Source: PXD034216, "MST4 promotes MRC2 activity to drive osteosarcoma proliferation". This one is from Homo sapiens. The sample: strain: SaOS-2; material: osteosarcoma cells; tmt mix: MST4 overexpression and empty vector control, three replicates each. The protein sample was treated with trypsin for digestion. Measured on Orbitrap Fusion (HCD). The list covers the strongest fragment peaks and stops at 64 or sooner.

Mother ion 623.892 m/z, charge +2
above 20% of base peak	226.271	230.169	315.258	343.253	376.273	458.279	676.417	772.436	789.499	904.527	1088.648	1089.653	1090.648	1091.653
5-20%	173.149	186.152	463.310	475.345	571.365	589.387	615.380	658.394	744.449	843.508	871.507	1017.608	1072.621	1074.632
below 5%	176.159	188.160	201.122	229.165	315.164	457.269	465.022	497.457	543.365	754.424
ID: (tmt)-IDISNVK(tmt)
How sure: 50%
Other contenders: (tmt)-LDISNVK(tmt) (prob. 50%)
What each peak is, taking the likeliest candidate:
376.273 y1 +K(tmt)
475.345 y2 +V
589.387 y3 +N
676.417 y4 +S
789.499 y5 +I
904.527 y6 +D
343.253 b1 +(tmt)-I
458.279 b2 +D
571.365 b3 +I
658.394 b4 +S
772.436 b5 +N
871.507 b6 +V
754.424 b5-H2O
315.258 a1
543.365 a3
843.508 a6
615.380 prec-NH3^2
201.122 internal-IS
315.164 internal-ISN
230.169 whole tag